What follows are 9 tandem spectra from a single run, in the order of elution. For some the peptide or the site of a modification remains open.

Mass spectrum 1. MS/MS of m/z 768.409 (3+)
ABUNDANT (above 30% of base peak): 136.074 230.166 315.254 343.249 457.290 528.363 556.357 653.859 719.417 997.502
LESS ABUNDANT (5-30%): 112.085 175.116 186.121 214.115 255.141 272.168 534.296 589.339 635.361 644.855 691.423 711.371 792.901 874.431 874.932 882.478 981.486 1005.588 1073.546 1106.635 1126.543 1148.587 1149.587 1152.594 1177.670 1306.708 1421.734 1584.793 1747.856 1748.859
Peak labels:
ion	m/z
y1 +R	175.116
y2 +P	272.168
y3(2+) +V	186.121
y4 +Y	534.296
y7 +GGK(+229.16)	1005.588
y8 +T	1106.635
y9 +A	1177.670
y9(2+)	589.339
y10 +E	1306.708
y10(2+)	653.859
y11 +N(+0.98)	1421.734
y11(2+)	711.371
y12 +Y	1584.793
y12(2+)	792.901
y13 +Y	1747.856
y13(2+)	874.431
b1 +(+229.16)-I	343.249
b2 +N	457.290
b3 +V	556.357
b4 +Y	719.417
b5 +Y	882.478
b6 +N(+0.98)	997.502
b7 +E	1126.543
y2-17	255.141
y10-18(2+)	644.855
a1	315.254
a3	528.363
a4	691.423
int NV	214.115
int GGK(+229.16)Y	635.361
imm(R-17)	112.085
imm(Y)	136.074
whole tag	230.166
y13(2+) M+1	874.932
y13 M+1	1748.859
Candidate: (+229.16)-INVYYN(+0.98)EATGGK(+229.16)YVPR
Reliability: 99%

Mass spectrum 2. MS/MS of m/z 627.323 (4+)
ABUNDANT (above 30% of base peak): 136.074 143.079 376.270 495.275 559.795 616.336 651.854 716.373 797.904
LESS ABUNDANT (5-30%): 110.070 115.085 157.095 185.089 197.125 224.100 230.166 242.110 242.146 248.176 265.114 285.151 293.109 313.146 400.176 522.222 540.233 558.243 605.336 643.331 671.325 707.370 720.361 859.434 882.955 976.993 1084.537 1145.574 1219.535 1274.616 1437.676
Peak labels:
ion	m/z
y1 +K(+229.16)	376.270
y3 +ND	605.336
y4 +D	720.361
y6(2+) +LR	495.275
y7(2+) +E	559.795
y8(2+) +L	616.336
y9(2+) +A	651.854
y10(2+) +E	716.373
y11(2+) +Y	797.904
y13(2+) +GI	882.955
y15(2+) +ST	976.993
y18(2+) +SGA	1084.537
b2 +AA	143.079
b3 +V	242.146
y5-17	859.434
y10-18(2+)	707.370
a2	115.085
int PS-28	157.095
int PS	185.089
int VP	197.125
int PSG-18	224.100
int PSG	242.110
int YE-28	265.114
int YE	293.109
int PSGA	313.146
int PSGAS	400.176
imm(Y)	136.074
whole tag	230.166
Candidate: AAVPSGASTGIYEALELRDNDK(+229.16)
Reliability: 99%

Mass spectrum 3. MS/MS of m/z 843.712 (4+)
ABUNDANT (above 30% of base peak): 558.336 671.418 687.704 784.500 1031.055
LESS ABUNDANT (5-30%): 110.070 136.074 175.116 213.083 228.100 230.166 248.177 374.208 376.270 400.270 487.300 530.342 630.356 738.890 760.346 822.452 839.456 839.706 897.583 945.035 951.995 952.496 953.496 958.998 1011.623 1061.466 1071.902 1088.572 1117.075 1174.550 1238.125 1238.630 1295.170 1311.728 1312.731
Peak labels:
ion	m/z
y1 +R	175.116
y3 +AQ	374.208
y6 +QEE	760.346
y9 +TAE	1061.466
y10 +I	1174.550
y12(2+) +K(+229.16)K(+229.16)	945.035
y12(3+)	630.356
y14(2+) +GD	1031.055
y14(3+)	687.704
y15(2+) +N(+0.98)	1088.572
y16(2+) +G	1117.075
y18(2+) +NQ	1238.125
b2 +(+229.16)-GI	400.270
b3 +S	487.300
b4 +A	558.336
b5 +L	671.418
b6 +L	784.500
b7 +L	897.583
b8 +N	1011.623
b11 +QGN(+0.98)	1311.728
a4	530.342
prec-17(4+)	839.456
whole tag	230.166
prec-17(4+) M+1	839.706
y18(2+) M+1	1238.630
b11 M+1	1312.731
Candidate: (+229.16)-GISALLLNQGN(+0.98)GDK(+229.16)K(+229.16)ITAEQEEAQR
Reliability: 99%

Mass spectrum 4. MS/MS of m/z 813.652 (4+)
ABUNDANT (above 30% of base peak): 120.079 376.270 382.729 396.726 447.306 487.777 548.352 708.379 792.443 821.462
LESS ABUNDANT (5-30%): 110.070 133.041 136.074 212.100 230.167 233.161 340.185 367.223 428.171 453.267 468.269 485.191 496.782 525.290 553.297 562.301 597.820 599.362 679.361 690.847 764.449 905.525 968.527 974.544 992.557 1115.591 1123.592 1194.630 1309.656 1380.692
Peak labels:
ion	m/z
y1 +K(+229.16)	376.270
y2 +A	447.306
y3 +T	548.352
y4 +C(+57.02)	708.379
y5 +I	821.462
y6 +F	968.527
y7 +F	1115.591
b1 +(+229.16)-H	367.223
b2 +T	468.269
b3 +G	525.290
b5 +PG	679.361
b5(2+)	340.185
b6 +I	792.443
b6(2+)	396.726
b7 +L	905.525
b7(2+)	453.267
b8 +S	992.557
b8(2+)	496.782
b9 +M	1123.592
b9(2+)	562.301
b10 +A	1194.630
b10(2+)	597.820
b11 +N(+0.98)	1309.656
b12 +A	1380.692
b12(2+)	690.847
b8-18	974.544
b8-18(2+)	487.777
b9-18(2+)	553.297
a6	764.449
int PN	212.100
int PNTN(+0.98)	428.171
int PNTN(+0.98)G	485.191
imm(H)	110.070
imm(F)	120.079
imm(C(cam))	133.041
whole tag	230.167
Candidate: (+229.16)-HTGPGILSMAN(+0.98)AGPNTN(+0.98)GSQFFIC(+57.02)TAK(+229.16)
Reliability: 65%
Other possibilities: (+229.16)-HTGPGILSMAN(+0.98)AGPNTNGSQFFIC(+57.02)TAK(+229.16) with an M+1 precursor (20%); (+229.16)-HTGPGILSMAN(+0.98)AGPN(+0.98)TNGSQFFIC(+57.02)TAK(+229.16) (15%)

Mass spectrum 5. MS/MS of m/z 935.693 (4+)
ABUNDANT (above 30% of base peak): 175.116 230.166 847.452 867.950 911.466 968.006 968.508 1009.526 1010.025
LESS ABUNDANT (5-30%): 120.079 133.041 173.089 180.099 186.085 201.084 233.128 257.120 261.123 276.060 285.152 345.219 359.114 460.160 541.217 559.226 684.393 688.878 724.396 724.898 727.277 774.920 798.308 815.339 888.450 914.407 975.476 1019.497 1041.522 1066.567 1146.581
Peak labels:
ion	m/z
y1 +R	175.116
y3 +AV	345.219
y6 +PLE	684.393
y7 +Y	847.452
y9 +GD	1019.497
y10(2+) +K(+229.16)	688.878
y11(2+) +A	724.396
y12(2+) +T	774.920
y14(2+) +GE	867.950
y15(2+) +S	911.466
y16(2+) +L	968.006
y17(2+) +M(+15.99)	1041.522
b2 +AE	201.084
b5 +GSD	460.160
b6 +V	559.226
b9 +ANA	815.339
b10 +V	914.407
y17-64(2+)	1009.526
b6-18	541.217
b8-17	727.277
b9-17	798.308
a2	173.089
int AN	186.085
int IM(+15.99)-28	233.128
int ANA	257.120
int IM(+15.99)	261.123
int DC(+57.02)	276.060
int VAN	285.152
int DGAD	359.114
imm(C(cam))	133.041
whole tag	230.166
y11(2+) M+1	724.898
y16(2+) M+1	968.508
y17-64(2+) M+1	1010.025
Candidate: AEGSDVANAVLDGADC(+57.02)IM(+15.99)LSGETAK(+229.16)GDYPLEAVR
Reliability: 99%

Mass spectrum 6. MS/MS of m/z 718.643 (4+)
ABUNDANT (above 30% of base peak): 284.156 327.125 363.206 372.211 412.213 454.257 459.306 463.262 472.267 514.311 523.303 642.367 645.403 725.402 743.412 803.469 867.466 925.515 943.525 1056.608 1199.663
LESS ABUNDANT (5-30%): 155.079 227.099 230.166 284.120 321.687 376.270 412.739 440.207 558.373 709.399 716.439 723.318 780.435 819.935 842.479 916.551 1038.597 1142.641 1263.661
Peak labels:
ion	m/z
y1 +K(+229.16)	376.270
y2 +M(+15.99)	523.303
y4 +SV	709.399
y5 +A	780.435
y6 +S	867.466
y10	1263.661
b4	514.311
b5 +Q	642.367
b6 +T	743.412
b7 +V	842.479
b8 +T	943.525
b9 +L	1056.608
y2-64	459.306
y3-64	558.373
y4-64	645.403
y5-64	716.439
y6-64	803.469
y7-64	916.551
y9-64	1142.641
y10-64	1199.663
b6-18	725.402
b8-18	925.515
b9-18	1038.597
int PG	155.079
int PE	227.099
int GPE	284.120
int PGDG	327.125
int PGDGI	440.207
whole tag	230.166
Candidate: (+229.16)-AGGVQTVTLIPGDGIGPEISASVM(+15.99)K(+229.16)
Reliability: 99%

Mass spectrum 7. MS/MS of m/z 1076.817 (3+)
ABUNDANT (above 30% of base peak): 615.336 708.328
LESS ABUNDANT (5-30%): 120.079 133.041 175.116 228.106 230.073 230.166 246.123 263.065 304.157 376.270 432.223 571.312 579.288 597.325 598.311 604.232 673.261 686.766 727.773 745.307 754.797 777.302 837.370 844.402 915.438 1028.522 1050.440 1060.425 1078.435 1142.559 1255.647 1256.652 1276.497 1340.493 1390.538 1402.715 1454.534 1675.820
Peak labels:
ion	m/z
y1 +R	175.116
y2 +E	304.157
y5 +PTI	615.336
y7 +ND	844.402
y8 +A	915.438
y9 +L	1028.522
y10 +N	1142.559
y11 +L	1255.647
y12 +F	1402.715
y14 +C(+57.02)L	1675.820
b2 +(+229.16)-SD	432.223
b3 +F	579.288
b4 +E	708.328
b5 +E	837.370
b8 +N(-17.03)GS	1078.435
b10 +M(+15.99)D	1340.493
b11 +N	1454.534
y5-18	597.325
y5-17	598.311
b8-18	1060.425
b10-64	1276.497
b11-64	1390.538
a8	1050.440
int DN	230.073
int M(+15.99)D	263.065
imm(F)	120.079
imm(C(cam))	133.041
whole tag	230.166
y11 M+1	1256.652
Candidate: (+229.16)-SDFEEN(-17.03)GSM(+15.99)DNVC(+57.02)LFLNLANDPTIER
Reliability: 70%
Other possibilities: something unlisted (30%)

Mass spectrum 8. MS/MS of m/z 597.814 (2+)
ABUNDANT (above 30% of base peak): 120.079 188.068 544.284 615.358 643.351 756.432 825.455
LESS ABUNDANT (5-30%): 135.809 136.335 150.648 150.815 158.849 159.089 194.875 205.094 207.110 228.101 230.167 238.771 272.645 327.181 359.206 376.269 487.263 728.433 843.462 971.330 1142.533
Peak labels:
ion	m/z
y1 +W	205.094
b1 +(+229.16)-E	359.206
b2 +Q	487.263
b3 +G	544.284
b4 +V	643.351
b5 +L	756.432
b6 +S	843.462
b6-18	825.455
a4	615.358
a5	728.433
imm(F)	120.079
imm(W)	159.089
whole tag	230.167
Candidate: (+229.16)-EQGVLSFW
Reliability: 99%

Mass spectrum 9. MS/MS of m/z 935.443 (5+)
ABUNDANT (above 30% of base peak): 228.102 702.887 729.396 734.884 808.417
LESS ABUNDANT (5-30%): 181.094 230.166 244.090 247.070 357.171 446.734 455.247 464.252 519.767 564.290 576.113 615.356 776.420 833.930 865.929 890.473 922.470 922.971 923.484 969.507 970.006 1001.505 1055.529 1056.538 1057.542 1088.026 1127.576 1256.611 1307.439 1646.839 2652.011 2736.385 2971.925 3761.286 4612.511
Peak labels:
ion	m/z
y10(2+)	734.884
y11(2+) +F	808.417
y12(2+) +D	865.929
y13(2+) +I	922.470
y15(2+) +GT	1001.505
b4	615.356
b5 +N	729.396
b8 +PTE	1056.538
b9 +A	1127.576
b10 +E	1256.611
y10-64(2+)	702.887
y11-64(2+)	776.420
y12-64(2+)	833.930
y13-64(2+)	890.473
y15-64(2+)	969.507
int ADG	244.090
int LQD	357.171
whole tag	230.166
y13(2+) M+1	922.971
y15-64(2+) M+1	970.006
b8 M+1	1057.542
Candidate: (+229.16)-SLGQNPTEAELQDMINEVDADGN(+0.98)GTIDFPEFLTM(+15.99)MARK(+229.16)
Reliability: 65%
Other possibilities: (+229.16)-SLGQNPTEAELQDMIN(+0.98)EVDADGNGTIDFPEFLTM(+15.99)MARK(+229.16) (10%); (+229.16)-SLGQNPTEAELQDMINEVDADGNGTIDFPEFLTM(+15.99)MARK(+229.16) with an M+1 precursor (5%); something unlisted (20%)
The extra dalton could be deamidation or an isotope peak.

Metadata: Species of origin: Mus musculus. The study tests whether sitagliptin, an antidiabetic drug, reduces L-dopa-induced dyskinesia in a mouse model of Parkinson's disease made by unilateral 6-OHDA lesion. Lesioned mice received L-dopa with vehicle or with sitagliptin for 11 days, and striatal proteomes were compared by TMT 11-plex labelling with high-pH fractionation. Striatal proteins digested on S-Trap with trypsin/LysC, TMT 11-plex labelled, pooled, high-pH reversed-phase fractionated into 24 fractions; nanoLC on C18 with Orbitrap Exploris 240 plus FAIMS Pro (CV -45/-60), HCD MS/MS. The sample: run type: fraction series; material: striatum; mixed conditions: vehicle + L-dopa and sitagliptin + L-dopa; fraction: fraction 09. For digestion, trypsin was used. These are HCD spectra acquired on Orbitrap Exploris 240.